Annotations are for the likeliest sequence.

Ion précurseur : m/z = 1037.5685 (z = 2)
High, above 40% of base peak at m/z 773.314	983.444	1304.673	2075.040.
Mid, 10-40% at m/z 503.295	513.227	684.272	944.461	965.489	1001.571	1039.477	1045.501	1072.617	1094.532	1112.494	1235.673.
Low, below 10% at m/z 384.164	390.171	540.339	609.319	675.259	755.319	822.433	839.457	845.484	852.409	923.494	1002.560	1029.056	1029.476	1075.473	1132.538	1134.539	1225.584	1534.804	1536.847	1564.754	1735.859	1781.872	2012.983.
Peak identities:
1001.571 → y9
503.295 → y4
1072.617 → y10
1235.673 → y11
540.339 → b5
845.484 → y7
1029.056 → parent-NH3^2
1534.804 → y14
822.433 → b8-NH3
839.457 → b8
ID: LDVLVNNAYAGVQTILNTR (0.90)
Modified residues: none | Formula: C91H152N26O29 | Calculated monoisotopic mass: 2073.1219 Da | Error: +0.3 ppm | Intensity explained: 15% | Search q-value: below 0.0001 | Source protein: Dehydrogenase/reductase SDR family member 1 (DHRS1, Q96LJ7) | Location: 86-104 | Protein's organism: Homo sapiens | Measured neutral mass: 2073.122 Da | Order taken from the database: L1-V5, N6-A8, G11-V12, Q13-I15, L16-R19

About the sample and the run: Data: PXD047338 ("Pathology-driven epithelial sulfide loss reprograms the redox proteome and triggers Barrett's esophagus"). Biological source: Homo sapiens. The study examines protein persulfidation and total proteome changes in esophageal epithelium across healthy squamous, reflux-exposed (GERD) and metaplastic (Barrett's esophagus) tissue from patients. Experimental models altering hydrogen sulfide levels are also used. The sample: material: esophageal biopsy. Digestion: trypsin. Instrument: timsTOF Pro 2.